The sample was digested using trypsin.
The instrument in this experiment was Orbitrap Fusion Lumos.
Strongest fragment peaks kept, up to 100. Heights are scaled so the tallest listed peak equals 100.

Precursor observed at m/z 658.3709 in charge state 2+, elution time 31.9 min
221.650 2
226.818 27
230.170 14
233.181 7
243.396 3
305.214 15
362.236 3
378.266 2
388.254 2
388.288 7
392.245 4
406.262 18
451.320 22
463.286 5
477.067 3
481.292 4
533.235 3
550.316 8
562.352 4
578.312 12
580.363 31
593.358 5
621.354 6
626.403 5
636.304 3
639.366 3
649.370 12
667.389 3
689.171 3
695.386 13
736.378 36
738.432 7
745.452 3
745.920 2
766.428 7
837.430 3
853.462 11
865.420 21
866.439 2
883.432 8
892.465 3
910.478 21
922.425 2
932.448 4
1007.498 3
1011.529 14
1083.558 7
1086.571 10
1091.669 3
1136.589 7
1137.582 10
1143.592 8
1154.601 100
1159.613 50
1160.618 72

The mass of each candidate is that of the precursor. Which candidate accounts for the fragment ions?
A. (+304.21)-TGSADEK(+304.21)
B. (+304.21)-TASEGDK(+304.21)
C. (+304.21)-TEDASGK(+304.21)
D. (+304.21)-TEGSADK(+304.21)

A
Matched b and y ions stand at 12 for A, 4 for B, 4 for C and 4 for D.

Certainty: 99%
Labelled peaks:
y1: 451.320
y2: 580.363
y3: 695.386
y4: 766.428
y5: 853.462
y6: 910.478
b1: 406.262
b2: 463.286
b3: 550.316
b4: 621.354
b5: 736.378
b6: 865.420
y2-H2O: 562.352
y6-H2O: 892.465
a1: 378.266
a4: 593.358
a6: 837.430
prec-H2O++: 649.370
tag ion: 305.214